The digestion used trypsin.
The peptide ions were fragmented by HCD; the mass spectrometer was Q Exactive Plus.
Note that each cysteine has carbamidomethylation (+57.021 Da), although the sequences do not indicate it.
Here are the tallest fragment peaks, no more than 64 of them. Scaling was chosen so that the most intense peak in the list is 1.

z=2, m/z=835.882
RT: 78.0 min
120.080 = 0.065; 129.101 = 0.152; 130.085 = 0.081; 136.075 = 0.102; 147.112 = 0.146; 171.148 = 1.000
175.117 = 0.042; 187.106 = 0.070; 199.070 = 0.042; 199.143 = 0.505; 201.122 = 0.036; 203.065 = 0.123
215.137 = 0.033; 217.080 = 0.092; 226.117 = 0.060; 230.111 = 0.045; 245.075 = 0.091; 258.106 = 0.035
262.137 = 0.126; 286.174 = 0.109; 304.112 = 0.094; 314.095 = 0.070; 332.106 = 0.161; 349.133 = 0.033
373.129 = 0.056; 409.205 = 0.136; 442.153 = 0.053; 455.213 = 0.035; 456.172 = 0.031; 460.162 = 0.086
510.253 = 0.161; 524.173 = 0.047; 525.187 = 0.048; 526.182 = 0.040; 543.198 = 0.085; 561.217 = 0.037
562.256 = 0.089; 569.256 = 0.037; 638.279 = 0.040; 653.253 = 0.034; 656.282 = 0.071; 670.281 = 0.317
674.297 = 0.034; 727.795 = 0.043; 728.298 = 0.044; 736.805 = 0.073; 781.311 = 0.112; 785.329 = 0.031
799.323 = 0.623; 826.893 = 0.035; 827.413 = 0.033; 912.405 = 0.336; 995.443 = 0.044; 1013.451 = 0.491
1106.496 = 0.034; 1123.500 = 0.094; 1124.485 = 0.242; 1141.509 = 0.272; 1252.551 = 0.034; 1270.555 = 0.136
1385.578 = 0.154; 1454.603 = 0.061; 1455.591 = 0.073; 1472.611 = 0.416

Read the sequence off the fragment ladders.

Charge 2+ and m/z 835.882 put the neutral mass of the precursor at 1669.749 Da.

y-ion ladder, read starting at the C-terminus, from H2O plus a proton (19.018):
y1 147.112: +128.094 = K
y2 262.137: +115.025 = maybe D
y3 409.205: +147.068 = F
y4 510.253: +101.048 = T
y5 670.281: +160.028 = C(+57.02)
y6 799.323: +129.042 = E
y7 912.405: +113.082 = L/I
y8 1013.451: +101.046 = T
y9 1141.509: +128.058 = Q
y10 1270.555: +129.046 = E
y11 1385.578: +115.023 = D
y12 1472.611: +87.033 = S
How far from the last y ion to MH+? 198.15 = maybe V + V

In the b series, reading runs from the N-terminus and begins at a proton (1.007):
b2 199.143: +198.136 = maybe V + V
b3 286.174: +87.031 = S

Result: <198.136>SDEQTLECTF<115.025>K, incomplete where a mass is shown. Leu and Ile weigh the same, so both are written L.

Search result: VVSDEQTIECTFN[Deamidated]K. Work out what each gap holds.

The gap of 198.136 is VV, calculated 198.137.
The gap of 115.025 is N[Deamidated], calculated 115.027.
Whole peptide: calculated 1669.751 Da, measured 1669.749.

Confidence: 99%
Interpreted peaks:
ion	m/z
F immonium	120.08
y1-H2O+	129.10
y1-NH3+	130.09
y1+	147.11
a2+	171.15
int VS	187.11
b2+	199.14
int SD	203.07
int TI	215.14
int DE-CO	217.08
int QT	230.11
int DE	245.08
int EQ	258.11
y2+	262.14
b3+	286.17
int SDE-H2O	314.10
int SDE	332.11
y3+	409.21
int SDEQ	460.16
y4+	510.25
y9-H2O++	562.26
y5-NH3+	653.25
y5+	670.28
y12-NH3++	728.30
y12++	736.81
y6-H2O+	781.31
y6+	799.32
y7+	912.41
y8-H2O+	995.44
y8+	1013.45
y9-H2O+	1123.50
y9-NH3+	1124.49
y9+	1141.51
y10-H2O+	1252.55
y10+	1270.56
y11+	1385.58
y12-H2O+	1454.60
y12-NH3+	1455.59
y12+	1472.61